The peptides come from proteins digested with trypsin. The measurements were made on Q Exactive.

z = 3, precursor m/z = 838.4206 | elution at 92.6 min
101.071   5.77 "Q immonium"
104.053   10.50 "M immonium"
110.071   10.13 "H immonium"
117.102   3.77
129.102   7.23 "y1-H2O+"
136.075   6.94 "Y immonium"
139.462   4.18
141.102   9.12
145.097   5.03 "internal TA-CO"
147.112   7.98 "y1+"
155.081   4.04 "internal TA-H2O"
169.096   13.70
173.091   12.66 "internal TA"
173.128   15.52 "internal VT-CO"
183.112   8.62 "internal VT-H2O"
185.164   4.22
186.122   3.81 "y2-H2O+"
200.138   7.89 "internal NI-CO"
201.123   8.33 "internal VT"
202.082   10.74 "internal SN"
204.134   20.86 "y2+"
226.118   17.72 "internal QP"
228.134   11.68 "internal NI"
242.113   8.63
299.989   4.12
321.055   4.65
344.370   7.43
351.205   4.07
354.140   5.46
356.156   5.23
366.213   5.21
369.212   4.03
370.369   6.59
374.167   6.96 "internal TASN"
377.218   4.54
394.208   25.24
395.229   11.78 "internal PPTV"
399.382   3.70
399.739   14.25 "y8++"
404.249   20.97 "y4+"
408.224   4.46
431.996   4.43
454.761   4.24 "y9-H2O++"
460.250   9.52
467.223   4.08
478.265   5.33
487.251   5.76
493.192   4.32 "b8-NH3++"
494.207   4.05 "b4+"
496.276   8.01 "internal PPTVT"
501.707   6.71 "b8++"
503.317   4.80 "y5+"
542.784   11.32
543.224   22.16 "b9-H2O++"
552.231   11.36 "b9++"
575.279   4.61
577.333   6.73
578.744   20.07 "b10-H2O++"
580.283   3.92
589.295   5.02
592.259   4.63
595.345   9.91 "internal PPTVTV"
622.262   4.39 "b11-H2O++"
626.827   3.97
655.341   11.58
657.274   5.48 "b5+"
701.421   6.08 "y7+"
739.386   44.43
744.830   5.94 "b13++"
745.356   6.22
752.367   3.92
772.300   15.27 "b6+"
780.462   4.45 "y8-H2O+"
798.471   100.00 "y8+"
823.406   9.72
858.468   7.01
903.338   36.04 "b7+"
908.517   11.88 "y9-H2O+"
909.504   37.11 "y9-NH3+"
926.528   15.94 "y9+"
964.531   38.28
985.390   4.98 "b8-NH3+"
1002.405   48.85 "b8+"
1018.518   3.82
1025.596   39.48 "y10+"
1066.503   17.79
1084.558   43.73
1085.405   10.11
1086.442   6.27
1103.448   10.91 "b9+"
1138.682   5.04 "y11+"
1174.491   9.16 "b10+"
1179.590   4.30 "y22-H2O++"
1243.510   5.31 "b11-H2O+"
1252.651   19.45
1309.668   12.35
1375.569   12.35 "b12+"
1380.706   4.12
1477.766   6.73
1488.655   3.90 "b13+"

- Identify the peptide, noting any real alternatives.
  HQNNYDMVTASNIVQPPTVTVGK (prob. 99%)

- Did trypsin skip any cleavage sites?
  Missed sites: 0.

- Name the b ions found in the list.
  b4, b5, b6, b7, b8, b9, b10, b12 and b13.